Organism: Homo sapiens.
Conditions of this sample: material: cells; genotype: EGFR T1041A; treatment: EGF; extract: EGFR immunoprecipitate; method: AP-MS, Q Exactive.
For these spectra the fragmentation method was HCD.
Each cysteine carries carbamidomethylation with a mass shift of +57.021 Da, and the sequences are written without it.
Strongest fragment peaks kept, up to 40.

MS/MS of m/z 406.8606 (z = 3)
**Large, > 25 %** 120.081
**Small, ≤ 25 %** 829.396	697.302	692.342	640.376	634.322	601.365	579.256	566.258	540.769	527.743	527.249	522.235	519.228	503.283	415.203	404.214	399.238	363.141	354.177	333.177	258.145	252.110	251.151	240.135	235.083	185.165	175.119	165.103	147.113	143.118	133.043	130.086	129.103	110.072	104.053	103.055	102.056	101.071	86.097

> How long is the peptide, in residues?
A total of 10 residues.

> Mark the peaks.
147.113 is y1, 522.235 is y4, 579.256 is y5, 692.342 is y6, 829.396 is y7, 415.203 is y7^2, 129.103 is y1-H2O, 130.086 is y1-NH3, 258.145 is y2-NH3, 527.249 is y9-H2O^2, 527.743 is y9-NH3^2, 251.151 is internal-HL, 252.110 is internal-NH, 86.097 is Imm-L/I, 101.071 is Imm-Q, 110.072 is Imm-H, 120.081 is Imm-F, 133.043 is Imm-C(cam)

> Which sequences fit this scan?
{"FQNHLGSCQK": "99%"}

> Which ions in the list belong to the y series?
y1, y4, y5, y6 and y7.

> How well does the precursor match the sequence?
m/z calculated: 406.8610. Resulting error: -1.0 ppm.

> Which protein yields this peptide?
Epidermal growth factor receptor (EGFR, P00533), residues 180 to 189.

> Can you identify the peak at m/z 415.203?
Peak at m/z 415.203, assigned y7^2: the last 7 residues (HLGSCQK), charge 2+.